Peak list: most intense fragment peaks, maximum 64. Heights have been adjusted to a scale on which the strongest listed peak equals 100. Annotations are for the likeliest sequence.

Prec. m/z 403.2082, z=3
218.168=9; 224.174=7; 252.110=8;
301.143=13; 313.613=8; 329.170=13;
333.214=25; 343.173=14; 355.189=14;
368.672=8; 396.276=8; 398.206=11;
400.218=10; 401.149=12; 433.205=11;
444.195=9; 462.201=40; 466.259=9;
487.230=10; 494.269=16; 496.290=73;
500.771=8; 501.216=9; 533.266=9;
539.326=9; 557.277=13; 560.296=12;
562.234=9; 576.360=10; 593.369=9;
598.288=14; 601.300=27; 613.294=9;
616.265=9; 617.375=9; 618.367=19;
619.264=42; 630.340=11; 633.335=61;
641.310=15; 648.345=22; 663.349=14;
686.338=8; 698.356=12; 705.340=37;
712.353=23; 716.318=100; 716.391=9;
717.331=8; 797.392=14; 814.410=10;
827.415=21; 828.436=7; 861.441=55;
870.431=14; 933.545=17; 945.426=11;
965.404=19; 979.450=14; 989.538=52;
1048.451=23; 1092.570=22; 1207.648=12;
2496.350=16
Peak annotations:
- 633.335: y5
- 861.441: y7
- 989.538: y8
- 462.201: b4
- 333.214: y3
- 712.353: b6
- 648.345: b6-64
- 494.269: int(KDIH)
- 329.170: b3-18
- 557.277: b5-18
- 945.426: b8-17
- 398.206: b4-64
- 487.230: int(HYSV)
- 444.195: b4-18
Candidate: AM[+15.9949]KDIHYSVK
Assignment confidence: 99%
Mods: oxidation on M2
Formula: C53H86N14O16S
Theoretical neutral mass: 1206.6067 Da
Precursor error: -3.2 ppm
Explained intensity: 31%
Bond coverage: 6 of 9
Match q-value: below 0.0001
From protein: Ribosome maturation protein SBDS (SBDS, Q9Y3A5)
Residues: 136-145
Taxon: Homo sapiens
Residues the ladder does not order: A1-M2, S8-K10

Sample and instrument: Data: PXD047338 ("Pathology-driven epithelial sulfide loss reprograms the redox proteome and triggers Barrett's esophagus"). Sampled organism(s): Homo sapiens. The sample: material: esophageal biopsy. Digestion of the proteins employed trypsin. Measurements were performed with timsTOF Pro 2 as the instrument.